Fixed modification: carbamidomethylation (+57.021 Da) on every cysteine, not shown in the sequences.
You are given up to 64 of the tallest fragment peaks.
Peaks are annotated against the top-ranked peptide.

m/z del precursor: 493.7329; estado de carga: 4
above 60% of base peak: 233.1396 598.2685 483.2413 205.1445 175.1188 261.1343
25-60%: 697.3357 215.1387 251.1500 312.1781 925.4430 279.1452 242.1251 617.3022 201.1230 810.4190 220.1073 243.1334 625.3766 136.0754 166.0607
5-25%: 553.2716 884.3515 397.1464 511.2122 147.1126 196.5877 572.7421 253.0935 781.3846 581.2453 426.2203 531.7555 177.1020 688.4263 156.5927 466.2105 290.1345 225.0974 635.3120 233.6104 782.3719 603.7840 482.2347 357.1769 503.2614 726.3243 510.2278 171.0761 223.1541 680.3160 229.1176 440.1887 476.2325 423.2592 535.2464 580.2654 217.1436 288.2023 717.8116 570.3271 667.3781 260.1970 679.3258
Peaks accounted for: y(1)+ +R = 175.1188 | y(2)+ +H = 312.1781 | y(2)++ = 156.5927 | y(3)+ +N = 426.2203 | y(4)+ +G = 483.2413 | y(4)++ = 242.1251 | y(5)+ +D = 598.2685 | y(6)+ +V = 697.3357 | y(7)+ +I = 810.4190 | y(8)+ +D = 925.4430 | y(9)++ +H = 531.7555 | y(11)++ +GS = 603.7840 | y(13)++ +NM = 726.3243 | b(2)+ +(+42.01)-VH = 279.1452 | b(5)+ +LEN = 635.3120 | y(4)-NH3+ = 466.2105 | y(4)-NH3++ = 233.6104 | y(5)-NH3+ = 581.2453 | y(6)-H2O+ = 679.3258 | y(6)-NH3+ = 680.3160 | y(13)-NH3++ = 717.8116 | b(2)-H2O+ = 261.1343 | b(4)-H2O+ = 503.2614 | b(5)-H2O+ = 617.3022 | b(10)-H2O++ = 572.7421 | a(2)+ = 251.1500 | int(DI-CO) = 201.1230 | int(LE-CO) = 215.1387 | int(SH) = 225.0974 | int(DI) = 229.1176 | int(LE) = 243.1334 | int(HD) = 253.0935 | int(LEN) = 357.1769 | int(GSHD) = 397.1464
Potential peptides:
#1 (+42.01)-VHLENMGSHDIVDGNHR (90%)
Mods: acetylation on the N-terminus
Chemical formula: C81H126N28O28S
Calculated monoisotopic mass: 1970.9017 Da
Mass error: +0.4 ppm
Order taken from the database: V1-H2, L3-E4, G7-S8

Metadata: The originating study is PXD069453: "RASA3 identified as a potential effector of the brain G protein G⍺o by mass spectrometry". The sample comes from Mus musculus. Sample details: material: whole brain lysate immunoprecipitate; treatment: anti-Gαo IP, GDP; dose: 100 µM nucleotide; extract: gel plug in-gel tryptic digest. Peptides were generated by digestion with trypsin. MS instrument: Q Exactive Plus | fragmentation: HCD.